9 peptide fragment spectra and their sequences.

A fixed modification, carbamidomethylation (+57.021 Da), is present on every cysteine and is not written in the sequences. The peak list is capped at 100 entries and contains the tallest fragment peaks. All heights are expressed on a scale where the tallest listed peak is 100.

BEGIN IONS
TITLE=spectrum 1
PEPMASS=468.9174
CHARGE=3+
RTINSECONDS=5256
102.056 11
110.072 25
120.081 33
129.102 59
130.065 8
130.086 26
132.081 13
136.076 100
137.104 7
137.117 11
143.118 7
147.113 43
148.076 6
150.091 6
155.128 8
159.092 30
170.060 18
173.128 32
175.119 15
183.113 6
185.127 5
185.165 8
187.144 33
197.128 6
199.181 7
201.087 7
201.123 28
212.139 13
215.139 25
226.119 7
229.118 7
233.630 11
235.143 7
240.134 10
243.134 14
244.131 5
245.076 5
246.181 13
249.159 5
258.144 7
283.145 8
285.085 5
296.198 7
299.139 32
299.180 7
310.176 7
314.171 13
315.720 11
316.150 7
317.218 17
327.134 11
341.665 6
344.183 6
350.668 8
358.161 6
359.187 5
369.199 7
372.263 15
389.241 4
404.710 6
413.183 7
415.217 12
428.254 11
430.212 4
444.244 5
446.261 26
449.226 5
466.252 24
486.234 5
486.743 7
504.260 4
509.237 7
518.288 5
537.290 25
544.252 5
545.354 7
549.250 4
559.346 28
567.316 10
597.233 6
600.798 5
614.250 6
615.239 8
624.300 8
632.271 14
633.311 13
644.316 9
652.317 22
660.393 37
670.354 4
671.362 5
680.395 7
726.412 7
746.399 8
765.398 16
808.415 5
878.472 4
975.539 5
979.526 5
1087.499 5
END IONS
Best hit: WDKN(+0.98)SLTLEAVK
Posterior probability: 0.99
Mods: deamidation on N4; Theoretical neutral mass: 1403.7296 Da; Backbone bonds with an ion: 8 of 11; Species: Homo sapiens
Peaks accounted for: 102.056 = immonium E, 129.102 = y1-H2O, 130.086 = y1-NH3, 147.113 = y1, 159.092 = immonium W, 246.181 = y2, 314.171 = int. LEA, 316.150 = int. N(+0.98)SL, 317.218 = y3, 344.183 = int. TLE, 413.183 = b3-NH3, 415.217 = int. TLEA, 428.254 = y4-H2O, 430.212 = b3, 444.244 = int. KN(+0.98)SL, 446.261 = y4, 559.346 = y5, 615.239 = b5-NH3, 632.271 = b5, 660.393 = y6, 975.539 = y9

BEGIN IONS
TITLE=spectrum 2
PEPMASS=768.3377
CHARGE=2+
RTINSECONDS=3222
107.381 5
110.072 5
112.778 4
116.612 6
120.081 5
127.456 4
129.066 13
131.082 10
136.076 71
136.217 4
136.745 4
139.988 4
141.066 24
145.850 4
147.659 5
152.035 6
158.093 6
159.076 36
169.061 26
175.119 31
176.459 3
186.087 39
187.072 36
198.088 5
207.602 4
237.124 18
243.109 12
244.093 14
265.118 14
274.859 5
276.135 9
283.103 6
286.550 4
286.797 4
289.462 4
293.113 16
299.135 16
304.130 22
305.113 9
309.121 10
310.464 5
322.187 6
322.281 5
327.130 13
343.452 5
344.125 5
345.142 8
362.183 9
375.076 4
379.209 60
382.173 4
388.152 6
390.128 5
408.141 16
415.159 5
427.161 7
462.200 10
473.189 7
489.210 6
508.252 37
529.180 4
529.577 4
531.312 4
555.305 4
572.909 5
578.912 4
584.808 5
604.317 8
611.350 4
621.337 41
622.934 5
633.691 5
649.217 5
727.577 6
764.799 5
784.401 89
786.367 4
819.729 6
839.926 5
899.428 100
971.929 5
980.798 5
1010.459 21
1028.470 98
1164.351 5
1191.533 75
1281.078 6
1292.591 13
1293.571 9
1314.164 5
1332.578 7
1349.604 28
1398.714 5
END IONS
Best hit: GQ(+0.98)GTYEDYLEGFR
Posterior probability: 0.99
Mods: deamidation on Q2; Theoretical neutral mass: 1534.6576 Da; Backbone bonds with an ion: 11 of 12; Species: Homo sapiens
Peaks accounted for: 120.081 = immonium F, 136.076 = immonium Y, 158.093 = y1-NH3, 159.076 = a2, 169.061 = b2-H2O, 175.119 = y1, 187.072 = b2, 237.124 = int. TY-CO, 244.093 = b3, 265.118 = int. TY, 293.113 = int. YE, 322.187 = y2, 327.130 = b4-H2O, 345.142 = b4, 362.183 = y3-NH3, 379.209 = y3, 390.128 = int. YED-H2O, 408.141 = int. YED, 508.252 = y4, 621.337 = y5, 784.401 = y6, 899.428 = y7, 1010.459 = y8-H2O, 1028.470 = y8, 1191.533 = y9, 1292.591 = y10, 1332.578 = y11-NH3, 1349.604 = y11

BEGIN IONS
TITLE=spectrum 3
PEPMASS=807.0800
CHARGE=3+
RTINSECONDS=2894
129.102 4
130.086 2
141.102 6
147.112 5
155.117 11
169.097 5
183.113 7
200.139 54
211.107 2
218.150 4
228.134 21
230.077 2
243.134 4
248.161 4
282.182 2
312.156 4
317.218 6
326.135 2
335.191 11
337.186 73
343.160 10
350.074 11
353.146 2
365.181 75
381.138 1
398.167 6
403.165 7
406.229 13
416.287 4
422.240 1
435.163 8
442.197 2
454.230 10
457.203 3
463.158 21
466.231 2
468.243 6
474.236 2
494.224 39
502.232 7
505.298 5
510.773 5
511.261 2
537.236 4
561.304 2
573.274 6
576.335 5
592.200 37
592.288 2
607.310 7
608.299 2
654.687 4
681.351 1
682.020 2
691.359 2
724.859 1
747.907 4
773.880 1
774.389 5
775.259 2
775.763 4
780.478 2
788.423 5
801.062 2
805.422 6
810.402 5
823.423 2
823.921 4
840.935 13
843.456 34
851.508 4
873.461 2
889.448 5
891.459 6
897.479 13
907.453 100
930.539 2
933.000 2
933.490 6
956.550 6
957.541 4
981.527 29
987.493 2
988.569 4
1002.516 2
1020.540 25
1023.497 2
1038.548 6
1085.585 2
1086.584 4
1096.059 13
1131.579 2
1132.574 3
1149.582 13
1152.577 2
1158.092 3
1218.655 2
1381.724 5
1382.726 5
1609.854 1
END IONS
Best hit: NIDNPALADIYTEHAHQVVVAK via the M+1 peak
Posterior probability: 0.90
Mods: none; Theoretical neutral mass: 2417.2339 Da; Backbone bonds with an ion: 17 of 21; Species: Homo sapiens
Peaks accounted for: 129.102 = y1-H2O, 130.086 = y1-NH3, 147.112 = y1, 200.139 = a2, 211.107 = b2-NH3, 218.150 = y2, 228.134 = b2, 282.182 = int. PAL, 317.218 = y3, 326.135 = b3-NH3, 343.160 = b3, 398.167 = int. DNPA, 416.287 = y4, 457.203 = b4, 468.243 = int. PALAD, 537.236 = b5-NH3, 691.359 = y12²⁺, 747.907 = y13²⁺, 780.478 = y7, 805.422 = y14²⁺, 840.935 = y15²⁺, 851.508 = y8, 897.479 = y16²⁺, 933.000 = y17²⁺, 981.527 = y18²⁺, 988.569 = y9, 1038.548 = y19²⁺, 1096.059 = y20²⁺, 1218.655 = y11, 1381.724 = y12, 1382.726 = y12 isotope

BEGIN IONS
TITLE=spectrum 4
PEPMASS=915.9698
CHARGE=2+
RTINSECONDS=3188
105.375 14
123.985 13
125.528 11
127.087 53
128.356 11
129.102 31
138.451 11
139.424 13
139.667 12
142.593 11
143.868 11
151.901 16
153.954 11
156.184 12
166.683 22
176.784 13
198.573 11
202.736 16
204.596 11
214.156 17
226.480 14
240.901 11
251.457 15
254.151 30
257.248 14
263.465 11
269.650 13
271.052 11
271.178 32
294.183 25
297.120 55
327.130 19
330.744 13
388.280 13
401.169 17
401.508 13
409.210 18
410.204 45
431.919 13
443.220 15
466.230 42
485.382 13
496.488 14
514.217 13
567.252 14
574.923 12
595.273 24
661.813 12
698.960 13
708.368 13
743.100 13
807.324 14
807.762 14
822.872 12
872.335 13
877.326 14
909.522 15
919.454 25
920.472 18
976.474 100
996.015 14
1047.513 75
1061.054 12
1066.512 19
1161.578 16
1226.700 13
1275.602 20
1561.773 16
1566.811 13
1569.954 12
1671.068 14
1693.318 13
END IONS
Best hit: (+43.01)-VKGDLDIAGPNLEGDFK
Posterior probability: 0.95
Mods: carbamylation on the N-terminus; Theoretical neutral mass: 1829.9159 Da; Backbone bonds with an ion: 9 of 16; Species: Homo sapiens
Peaks accounted for: 129.102 = y1-H2O, 254.151 = b2-NH3, 271.178 = b2, 294.183 = y2, 401.169 = int. GDLD, 409.210 = y3, 443.220 = b4, 466.230 = y4, 595.273 = y5, 919.454 = y8, 976.474 = y9, 1047.513 = y10

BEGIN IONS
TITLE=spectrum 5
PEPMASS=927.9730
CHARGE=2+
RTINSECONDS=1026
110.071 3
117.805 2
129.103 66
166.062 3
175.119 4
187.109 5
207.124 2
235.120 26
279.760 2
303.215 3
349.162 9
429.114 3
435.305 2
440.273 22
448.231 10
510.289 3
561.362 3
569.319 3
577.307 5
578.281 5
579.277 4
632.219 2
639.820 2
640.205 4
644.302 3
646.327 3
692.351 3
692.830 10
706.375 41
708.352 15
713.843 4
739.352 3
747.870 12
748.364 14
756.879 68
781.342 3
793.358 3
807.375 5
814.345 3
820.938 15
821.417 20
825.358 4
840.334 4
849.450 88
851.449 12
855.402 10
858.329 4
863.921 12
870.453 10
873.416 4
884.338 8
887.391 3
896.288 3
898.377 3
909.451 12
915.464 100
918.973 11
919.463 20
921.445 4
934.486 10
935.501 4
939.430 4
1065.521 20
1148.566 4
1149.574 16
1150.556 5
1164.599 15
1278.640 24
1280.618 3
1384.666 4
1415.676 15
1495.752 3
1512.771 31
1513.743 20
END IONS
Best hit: DVKPHNVMIDHEHRK
Posterior probability: 0.99
Mods: none; Theoretical neutral mass: 1853.9319 Da; Backbone bonds with an ion: 12 of 14
Peaks accounted for: 110.071 = immonium H, 129.103 = y1-H2O, 187.109 = a2, 207.124 = int. PH-CO, 235.120 = int. PH, 303.215 = y2, 349.162 = int. PHN, 440.273 = y3, 448.231 = int. PHNV, 569.319 = y4, 577.307 = b5, 639.820 = y10²⁺, 692.351 = int. PHNVMI, 706.375 = y5, 708.352 = b12²⁺, 747.870 = y12-H2O²⁺, 748.364 = y12-NH3²⁺, 756.879 = y12²⁺, 820.938 = y13²⁺, 821.417 = y6, 870.453 = y14²⁺, 918.973 = precursor-H2O²⁺, 919.463 = precursor-NH3²⁺, 921.445 = b8, 934.486 = y7, 1065.521 = y8, 1149.574 = b10, 1164.599 = y9, 1278.640 = y10, 1415.676 = b12, 1495.752 = y12-NH3, 1512.771 = y12

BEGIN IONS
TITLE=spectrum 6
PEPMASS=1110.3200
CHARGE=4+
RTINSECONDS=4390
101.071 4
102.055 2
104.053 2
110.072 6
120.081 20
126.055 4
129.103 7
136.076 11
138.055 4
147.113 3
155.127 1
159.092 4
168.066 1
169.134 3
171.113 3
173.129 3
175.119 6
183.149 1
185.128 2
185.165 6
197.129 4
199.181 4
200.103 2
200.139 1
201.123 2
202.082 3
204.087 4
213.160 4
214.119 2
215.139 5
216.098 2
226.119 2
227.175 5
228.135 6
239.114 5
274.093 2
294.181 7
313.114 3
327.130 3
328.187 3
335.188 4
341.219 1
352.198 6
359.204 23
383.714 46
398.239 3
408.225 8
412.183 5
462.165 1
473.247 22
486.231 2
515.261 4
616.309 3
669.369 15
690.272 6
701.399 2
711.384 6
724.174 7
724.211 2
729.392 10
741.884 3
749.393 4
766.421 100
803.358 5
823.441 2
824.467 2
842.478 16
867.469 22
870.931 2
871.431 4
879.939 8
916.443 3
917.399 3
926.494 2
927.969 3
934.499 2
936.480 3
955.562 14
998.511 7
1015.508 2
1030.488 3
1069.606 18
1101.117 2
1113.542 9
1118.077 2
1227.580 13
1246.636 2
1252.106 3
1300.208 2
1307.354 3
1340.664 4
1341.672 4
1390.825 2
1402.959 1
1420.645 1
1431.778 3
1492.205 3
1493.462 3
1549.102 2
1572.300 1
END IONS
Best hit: THLYTLILNPDNSFEILVDQSVVNSGNLLNDMTPPVNPSR via the M+1 peak
Posterior probability: 0.85
Mods: none; Theoretical neutral mass: 4436.2322 Da; Backbone bonds with an ion: 21 of 39; Species: Homo sapiens
Peaks accounted for: 101.071 = immonium Q, 102.055 = immonium E, 104.053 = immonium M, 110.072 = immonium H, 120.081 = immonium F, 136.076 = immonium Y, 169.134 = int. PV-CO, 175.119 = y1, 185.165 = int. LV-CO, 197.129 = int. PV, 199.181 = int. LI-CO, 200.139 = int. LN-CO, 202.082 = int. NS, 213.160 = int. LV, 214.119 = int. VN, 215.139 = int. TL, 216.098 = int. QS, 227.175 = int. LI, 228.135 = int. LN, 239.114 = b2, 294.181 = int. PPV, 327.130 = int. NPD, 328.187 = int. LVD, 335.188 = y6²⁺, 341.219 = int. ILN, 352.198 = b3, 359.204 = y3, 383.714 = y7²⁺, 398.239 = int. GNLL, 408.225 = int. PPVN, 462.165 = int. NDMT, 473.247 = y4, 515.261 = b4, 616.309 = b5, 669.369 = y6, 690.272 = int. PDNSFE, 701.399 = a6, 711.384 = b6-H2O, 729.392 = b6, 741.884 = b13²⁺, 749.393 = y7-NH3, 766.421 = y7, 824.467 = b7-H2O, 842.478 = b7, 867.469 = y8, 870.931 = b15-H2O²⁺, 871.431 = b15-NH3²⁺, 879.939 = b15²⁺, 927.969 = b16-NH3²⁺, 936.480 = b16²⁺, 955.562 = b8, 998.511 = y9, 1069.606 = b9, 1113.542 = y10, 1227.580 = y11, 1340.664 = y12, 1341.672 = y12 isotope

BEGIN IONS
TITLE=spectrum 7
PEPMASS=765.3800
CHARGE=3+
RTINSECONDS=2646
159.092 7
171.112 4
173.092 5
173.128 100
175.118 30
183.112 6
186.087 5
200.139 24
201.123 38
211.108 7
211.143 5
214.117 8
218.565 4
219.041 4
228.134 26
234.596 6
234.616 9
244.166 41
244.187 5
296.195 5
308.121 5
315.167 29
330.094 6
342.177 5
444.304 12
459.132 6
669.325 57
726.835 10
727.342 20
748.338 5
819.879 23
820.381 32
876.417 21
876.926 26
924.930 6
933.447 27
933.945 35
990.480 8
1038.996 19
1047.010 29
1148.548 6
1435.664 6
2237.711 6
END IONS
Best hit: TVNLNLWDTAGQEEYDRLR via the M+1 peak
Posterior probability: 0.90
Mods: none; Theoretical neutral mass: 2292.1135 Da; Backbone bonds with an ion: 9 of 18; Species: Homo sapiens
Peaks accounted for: 159.092 = immonium W, 173.092 = int. TA, 173.128 = a2, 175.118 = y1, 183.112 = b2-H2O, 186.087 = int. GQ, 200.139 = int. NL-CO, 201.123 = b2, 214.117 = int. VN, 228.134 = int. NL, 315.167 = b3, 342.177 = int. NLN, 444.304 = y3, 669.325 = y11²⁺, 726.835 = y12²⁺, 727.342 = y12²⁺ isotope, 819.879 = y13²⁺, 820.381 = y13²⁺ isotope, 876.417 = y14²⁺, 876.926 = y14²⁺ isotope, 924.930 = y15-NH3²⁺, 933.447 = y15²⁺, 933.945 = y15²⁺ isotope, 1047.010 = y17²⁺

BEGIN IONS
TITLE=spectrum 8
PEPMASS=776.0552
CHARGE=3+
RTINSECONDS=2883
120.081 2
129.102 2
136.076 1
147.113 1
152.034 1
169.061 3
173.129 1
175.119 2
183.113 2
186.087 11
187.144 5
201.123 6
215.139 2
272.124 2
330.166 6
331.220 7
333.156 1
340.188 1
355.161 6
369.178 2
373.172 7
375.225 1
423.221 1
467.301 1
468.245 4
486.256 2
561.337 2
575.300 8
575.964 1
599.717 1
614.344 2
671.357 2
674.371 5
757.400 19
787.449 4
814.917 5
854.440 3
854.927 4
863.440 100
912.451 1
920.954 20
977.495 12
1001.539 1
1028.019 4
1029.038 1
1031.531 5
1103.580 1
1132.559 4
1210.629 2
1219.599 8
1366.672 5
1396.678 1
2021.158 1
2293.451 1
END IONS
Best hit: GDVTLDPDTANPELILSEDRR
Posterior probability: 0.99
Mods: none; Theoretical neutral mass: 2325.1448 Da; Backbone bonds with an ion: 9 of 20; Species: Homo sapiens
Peaks accounted for: 173.129 = int. VT-CO, 175.119 = y1, 183.113 = int. VT-H2O, 186.087 = int. AN, 187.144 = int. TL-CO, 201.123 = int. VT, 215.139 = int. TL, 272.124 = b3, 330.166 = int. TLD, 331.220 = y2, 340.188 = int. PEL, 355.161 = b4-H2O, 373.172 = b4, 468.245 = b5-H2O, 486.256 = b5, 671.357 = y11²⁺, 757.400 = y13²⁺, 814.917 = y14²⁺, 854.440 = y15-H2O²⁺, 854.927 = y15-NH3²⁺, 863.440 = y15²⁺, 920.954 = y16²⁺, 977.495 = y17²⁺, 1028.019 = y18²⁺

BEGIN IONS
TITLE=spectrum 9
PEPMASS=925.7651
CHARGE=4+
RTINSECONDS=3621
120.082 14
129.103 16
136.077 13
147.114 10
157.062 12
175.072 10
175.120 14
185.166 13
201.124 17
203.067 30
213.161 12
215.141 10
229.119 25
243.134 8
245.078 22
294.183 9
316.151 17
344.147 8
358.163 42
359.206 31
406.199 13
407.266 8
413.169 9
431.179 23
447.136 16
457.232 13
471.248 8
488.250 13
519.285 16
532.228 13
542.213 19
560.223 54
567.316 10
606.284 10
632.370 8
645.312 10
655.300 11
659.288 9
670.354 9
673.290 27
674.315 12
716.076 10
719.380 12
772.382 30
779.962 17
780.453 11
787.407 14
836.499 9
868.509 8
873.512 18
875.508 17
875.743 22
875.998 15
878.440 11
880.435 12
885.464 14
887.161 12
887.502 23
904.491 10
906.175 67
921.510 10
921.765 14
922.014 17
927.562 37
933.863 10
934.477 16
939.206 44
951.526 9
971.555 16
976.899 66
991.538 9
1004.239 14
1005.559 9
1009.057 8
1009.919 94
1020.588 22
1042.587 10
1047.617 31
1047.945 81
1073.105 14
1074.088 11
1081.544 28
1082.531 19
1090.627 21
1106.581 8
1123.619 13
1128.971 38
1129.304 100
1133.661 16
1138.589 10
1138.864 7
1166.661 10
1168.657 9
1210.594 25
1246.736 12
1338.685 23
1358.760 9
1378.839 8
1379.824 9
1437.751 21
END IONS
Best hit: SDIDEIVLVGGSTRIPKIQQLVKEFFNGKEPSR
Posterior probability: 0.99
Mods: none; Theoretical neutral mass: 3698.9996 Da; Backbone bonds with an ion: 19 of 32; Species: Homo sapiens
Peaks accounted for: 120.082 = immonium F, 175.072 = a2, 175.120 = y1, 185.166 = int. IV-CO, 201.124 = int. DI-CO, 203.067 = b2, 213.161 = int. IV, 215.141 = int. EI-CO, 229.119 = int. DI, 243.134 = int. EI, 245.078 = int. DE, 316.151 = b3, 344.147 = int. DID, 358.163 = int. IDE, 359.206 = y3, 413.169 = b4-H2O, 431.179 = b4, 457.232 = int. DEIV, 471.248 = int. IDEI, 488.250 = y4, 532.228 = a5, 542.213 = b5-H2O, 560.223 = b5, 655.300 = b6-H2O, 719.380 = y12²⁺, 772.382 = b7, 787.407 = y7, 885.464 = b8, 887.161 = y23³⁺, 887.502 = y23³⁺ isotope, 906.175 = y24³⁺, 921.510 = precursor-NH3⁴⁺, 921.765 = precursor-NH3⁴⁺ isotope, 922.014 = precursor-NH3⁴⁺ 2nd isotope, 934.477 = y8, 939.206 = y25³⁺, 951.526 = y16-H2O²⁺, 976.899 = y26³⁺, 1009.919 = y27³⁺, 1047.617 = y28³⁺, 1047.945 = y28³⁺ isotope, 1073.105 = y18²⁺, 1081.544 = y9, 1090.627 = y29³⁺, 1123.619 = b21-NH3²⁺, 1128.971 = y30³⁺, 1129.304 = y30³⁺ isotope, 1166.661 = y31³⁺, 1210.594 = y10, 1338.685 = y11, 1358.760 = y24²⁺, 1437.751 = y12

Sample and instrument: The biological source of the sample is Homo sapiens. The protein sample was treated with trypsin for digestion. Fragmentation method: HCD.